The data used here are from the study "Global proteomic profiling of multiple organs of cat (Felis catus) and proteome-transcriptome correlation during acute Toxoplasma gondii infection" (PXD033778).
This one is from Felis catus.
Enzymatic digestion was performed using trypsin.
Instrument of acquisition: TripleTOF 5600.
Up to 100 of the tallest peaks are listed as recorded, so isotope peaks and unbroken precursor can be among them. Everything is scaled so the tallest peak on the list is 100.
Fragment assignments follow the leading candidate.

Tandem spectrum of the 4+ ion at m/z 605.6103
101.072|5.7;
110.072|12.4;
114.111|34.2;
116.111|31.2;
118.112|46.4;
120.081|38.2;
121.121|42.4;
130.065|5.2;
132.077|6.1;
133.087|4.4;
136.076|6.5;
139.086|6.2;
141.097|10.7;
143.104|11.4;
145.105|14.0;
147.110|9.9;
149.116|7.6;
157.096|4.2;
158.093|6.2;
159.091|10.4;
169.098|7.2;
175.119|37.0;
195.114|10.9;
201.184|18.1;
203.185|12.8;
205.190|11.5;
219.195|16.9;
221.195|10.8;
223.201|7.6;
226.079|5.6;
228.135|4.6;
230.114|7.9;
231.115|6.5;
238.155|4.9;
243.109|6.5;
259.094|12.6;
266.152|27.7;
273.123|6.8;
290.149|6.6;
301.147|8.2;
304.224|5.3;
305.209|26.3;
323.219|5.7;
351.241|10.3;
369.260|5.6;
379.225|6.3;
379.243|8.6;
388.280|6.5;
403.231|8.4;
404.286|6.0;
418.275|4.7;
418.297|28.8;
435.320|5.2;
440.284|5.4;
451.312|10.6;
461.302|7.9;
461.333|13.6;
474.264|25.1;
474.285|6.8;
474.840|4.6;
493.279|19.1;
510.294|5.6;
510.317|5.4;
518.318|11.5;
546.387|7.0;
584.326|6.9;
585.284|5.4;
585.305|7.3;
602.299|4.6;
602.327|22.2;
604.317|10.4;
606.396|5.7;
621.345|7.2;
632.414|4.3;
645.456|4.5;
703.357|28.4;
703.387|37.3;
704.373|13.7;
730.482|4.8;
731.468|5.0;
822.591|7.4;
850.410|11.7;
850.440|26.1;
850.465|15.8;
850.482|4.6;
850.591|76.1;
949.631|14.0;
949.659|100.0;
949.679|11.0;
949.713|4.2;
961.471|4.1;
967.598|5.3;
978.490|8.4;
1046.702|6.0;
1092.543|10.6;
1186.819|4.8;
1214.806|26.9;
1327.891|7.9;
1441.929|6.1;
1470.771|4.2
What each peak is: 175.119: y1; 290.149: y2; 403.231: y3; 474.264: y4; 602.327: y5; 703.387: y6; 850.440: y7; 978.490: y8; 1092.543: y9; 1470.771: y13; 418.297: b1; 850.591: b2; 949.659: b3; 1046.702: b4; 1214.806: b6; 1327.891: b7; 1441.929: b8; 158.093: y1-NH3; 273.123: y2-NH3; 584.326: y5-H2O; 585.305: y5-NH3; 961.471: y8-NH3; 822.591: a2; 1186.819: a6; 169.098: internal-PA; 195.114: internal-PP; 228.135: internal-IN; 230.114: internal-TQ; 243.109: internal-NQ; 266.152: internal-PPA; 493.279: internal-PPAIN; 101.072: Q immonium; 114.111: tag reporter; 116.111: tag reporter; 118.112: tag reporter; 121.121: tag reporter
Suggested sequence: (+304.21)-LK(+304.21)VPPAINQFTQALDR, probability 99%
Precursor mass error: -3.6 ppm | Intensity explained: 55% | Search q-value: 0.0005 | Protein: 60S ribosomal protein L7a (RPL7A, A0ABI7VU21) | Species: Felis catus | Neutral mass: 2418.412 Da | Order not fixed by the main ion series: P5-A6